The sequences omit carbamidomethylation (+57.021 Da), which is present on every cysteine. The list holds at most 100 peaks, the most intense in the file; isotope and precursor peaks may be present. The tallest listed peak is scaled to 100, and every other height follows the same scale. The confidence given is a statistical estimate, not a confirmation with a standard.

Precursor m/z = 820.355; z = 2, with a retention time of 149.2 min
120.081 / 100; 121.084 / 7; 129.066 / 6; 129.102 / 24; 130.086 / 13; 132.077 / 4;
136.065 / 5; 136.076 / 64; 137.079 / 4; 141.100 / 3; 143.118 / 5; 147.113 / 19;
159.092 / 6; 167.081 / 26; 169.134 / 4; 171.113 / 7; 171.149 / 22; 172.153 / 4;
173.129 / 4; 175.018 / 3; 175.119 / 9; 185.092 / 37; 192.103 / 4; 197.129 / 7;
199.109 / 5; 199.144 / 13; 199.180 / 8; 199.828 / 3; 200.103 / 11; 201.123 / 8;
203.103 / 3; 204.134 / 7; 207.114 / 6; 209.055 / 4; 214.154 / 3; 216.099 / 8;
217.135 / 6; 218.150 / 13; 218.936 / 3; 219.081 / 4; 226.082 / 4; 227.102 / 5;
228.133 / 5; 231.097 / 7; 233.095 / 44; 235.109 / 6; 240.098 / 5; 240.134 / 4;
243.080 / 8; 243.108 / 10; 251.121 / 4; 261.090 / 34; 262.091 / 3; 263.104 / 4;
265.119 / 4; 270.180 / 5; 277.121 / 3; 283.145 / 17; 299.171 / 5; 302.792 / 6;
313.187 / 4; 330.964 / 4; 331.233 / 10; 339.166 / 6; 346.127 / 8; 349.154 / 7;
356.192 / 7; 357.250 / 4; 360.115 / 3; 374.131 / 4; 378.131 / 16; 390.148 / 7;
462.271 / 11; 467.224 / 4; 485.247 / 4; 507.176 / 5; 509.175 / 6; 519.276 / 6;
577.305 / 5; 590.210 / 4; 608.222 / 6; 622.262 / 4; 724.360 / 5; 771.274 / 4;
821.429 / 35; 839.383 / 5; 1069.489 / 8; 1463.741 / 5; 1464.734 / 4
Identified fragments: 147.11 y1; 218.15 y2; 331.23 y3; 462.27 y4; 577.31 y5; 724.36 y6; 839.38 y7; 1069.49 y9; 261.09 b2; 129.10 y1-18; 130.09 y1-17; 201.12 y2-17; 243.08 b2-18; 390.15 b3-18; 233.10 a2; 203.10 internal-TE-28; 231.10 internal-TE; 235.11 internal-DF-28; 263.10 internal-DF; 265.12 internal-YT; 378.13 internal-DFD; 120.08 Imm-F; 136.08 Imm-Y; 121.08 Imm-F M+1; 137.08 Imm-Y M+1; 262.09 b2 M+1
Shortlist:
1. EMFYTEDFDMLAK (prob. 99%)
Calculated monoisotopic mass: 1638.6946 Da
Cleavages seen: 9 of 12
Protein: Na(+)-translocating NADH-quinone reductase subunit F (nqrF, B4EUT9)
Protein's organism: Proteus mirabilis
Neutral mass: 1638.695 Da
Stretches of unproven order: E1-M2, F3-Y4, T5-E6

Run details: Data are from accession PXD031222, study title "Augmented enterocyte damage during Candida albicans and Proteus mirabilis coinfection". Species in the dataset: Candida albicans and Proteus mirabilis HI4320. Pellets were bead-beaten in SDS lysis buffer; supernatants were concentrated on C4 SPE. Proteins were reduced, alkylated, acetone-precipitated and digested with trypsin/LysC. Nano-LC on a 50 cm C18 column, positive ESI, Q Exactive HF data-dependent Top15 HCD, label-free. Sample conditions: strain: HI4320; medium: KBM cell culture medium; treatment: none (unconditioned medium); time: 5 h. Proteins were subjected to digestion with trypsin. Tandem mass spectra were obtained on Q Exactive HF.